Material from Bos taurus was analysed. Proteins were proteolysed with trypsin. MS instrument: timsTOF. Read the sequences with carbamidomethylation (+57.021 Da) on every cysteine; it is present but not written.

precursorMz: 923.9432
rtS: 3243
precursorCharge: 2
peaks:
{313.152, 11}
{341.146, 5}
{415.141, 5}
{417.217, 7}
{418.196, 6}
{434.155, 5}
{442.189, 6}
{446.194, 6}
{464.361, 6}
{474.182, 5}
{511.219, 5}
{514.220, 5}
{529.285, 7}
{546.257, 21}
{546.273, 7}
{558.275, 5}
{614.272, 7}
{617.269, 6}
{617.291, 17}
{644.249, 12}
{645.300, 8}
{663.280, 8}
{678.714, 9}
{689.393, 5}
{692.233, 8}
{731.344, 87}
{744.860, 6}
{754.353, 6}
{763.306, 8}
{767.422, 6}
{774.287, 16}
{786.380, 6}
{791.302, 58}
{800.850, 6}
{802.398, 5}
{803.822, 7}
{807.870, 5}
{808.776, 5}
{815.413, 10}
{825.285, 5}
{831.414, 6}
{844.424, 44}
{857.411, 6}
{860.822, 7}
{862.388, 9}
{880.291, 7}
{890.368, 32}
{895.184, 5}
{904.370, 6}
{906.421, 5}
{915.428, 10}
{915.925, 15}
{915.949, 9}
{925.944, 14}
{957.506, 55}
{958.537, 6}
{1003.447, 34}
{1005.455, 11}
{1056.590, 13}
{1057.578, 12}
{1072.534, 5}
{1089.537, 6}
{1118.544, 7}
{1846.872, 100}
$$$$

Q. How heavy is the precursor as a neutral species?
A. Neutral mass: 1845.872 Da; formula: (m/z − 1.00728) × 2.

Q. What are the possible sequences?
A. SDGVSDTEVLLNAENQR, probability 0.99

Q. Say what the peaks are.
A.
mz,ion
341.15,b4-H2O
417.22,y3
446.19,b5
546.26,y4
617.29,y5
644.25,b7-H2O
731.34,y6
744.86,y13^2
763.31,a8
791.30,b8
844.42,y7
890.37,b9
915.43,p-NH3^2
915.93,p-NH3^2 isotope
957.51,y8
1003.45,b10
1056.59,y9
1846.87,p

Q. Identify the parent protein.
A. Supervillin (SVIL, O46385), residues 190 to 206.

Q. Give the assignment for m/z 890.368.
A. The signal at m/z 890.368 corresponds to b9, namely the first 9 residues (SDGVSDTEV), charge 1+.

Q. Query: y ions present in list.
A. y3, y4, y5, y6, y7, y8, y9 and y13.

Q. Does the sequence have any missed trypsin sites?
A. No.